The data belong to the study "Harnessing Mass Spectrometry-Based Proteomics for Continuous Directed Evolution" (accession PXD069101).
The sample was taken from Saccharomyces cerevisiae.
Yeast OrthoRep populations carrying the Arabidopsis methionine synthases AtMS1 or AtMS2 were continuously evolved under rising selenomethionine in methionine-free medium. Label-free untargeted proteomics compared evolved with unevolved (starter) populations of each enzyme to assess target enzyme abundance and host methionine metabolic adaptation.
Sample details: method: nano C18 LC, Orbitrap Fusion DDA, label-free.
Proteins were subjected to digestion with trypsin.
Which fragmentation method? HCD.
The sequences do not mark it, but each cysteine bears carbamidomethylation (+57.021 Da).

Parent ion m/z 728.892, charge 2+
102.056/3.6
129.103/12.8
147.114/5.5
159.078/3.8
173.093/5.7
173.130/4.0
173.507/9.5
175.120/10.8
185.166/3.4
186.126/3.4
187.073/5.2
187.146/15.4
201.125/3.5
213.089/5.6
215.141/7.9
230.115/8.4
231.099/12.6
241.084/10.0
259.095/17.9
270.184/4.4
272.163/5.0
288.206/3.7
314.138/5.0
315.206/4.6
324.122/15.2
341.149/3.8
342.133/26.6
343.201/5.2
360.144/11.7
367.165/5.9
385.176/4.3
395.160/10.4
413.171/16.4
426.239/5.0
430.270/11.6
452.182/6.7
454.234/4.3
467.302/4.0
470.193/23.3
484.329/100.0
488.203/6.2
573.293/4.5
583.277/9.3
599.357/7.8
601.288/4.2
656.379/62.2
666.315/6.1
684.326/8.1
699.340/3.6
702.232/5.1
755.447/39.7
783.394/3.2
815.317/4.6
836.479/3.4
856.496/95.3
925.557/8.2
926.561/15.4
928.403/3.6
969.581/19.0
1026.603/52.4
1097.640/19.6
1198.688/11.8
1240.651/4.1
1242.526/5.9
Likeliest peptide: EETAGLTVGDPVLR, near certain, 99%
PTMs: none; Chemical formula: C62H105N17O23; Theoretical neutral mass: 1455.7569 Da; Share of listed intensity explained: 78%; Bonds covered: 11 of 13; Organism: Saccharomyces cerevisiae; Measured neutral mass: 1455.769 Da; Order taken from the database: P11-V12
Explained peaks: 484.329 [y4], 856.496 [y8], 656.379 [y6], 1026.603 [y10], 755.447 [y7], 342.133 [b3-H2O], 470.193 [b5-H2O], 1097.640 [y11], 969.581 [y9], 259.095 [b2], 413.171 [b4-H2O], 187.146 [int LT-CO], 231.099 [a2], 1198.688 [y12], 360.144 [b3], 175.120 [y1], 241.084 [b2-H2O], 583.277 [b6-H2O], 230.115 [int TAG], 684.326 [b7-H2O], 215.141 [int LT], 599.357 [y5], 488.203 [b5], 173.093 [int TA], 213.089 [int DP], 343.201 [int TAGL], 272.163 [int GLT], 573.293 [a6], 601.288 [b6], 173.130 [int TV-CO], 467.302 [y4-NH3], 288.206 [y2], 102.056 [a1], 201.125 [int TV], 783.394 [b8-H2O]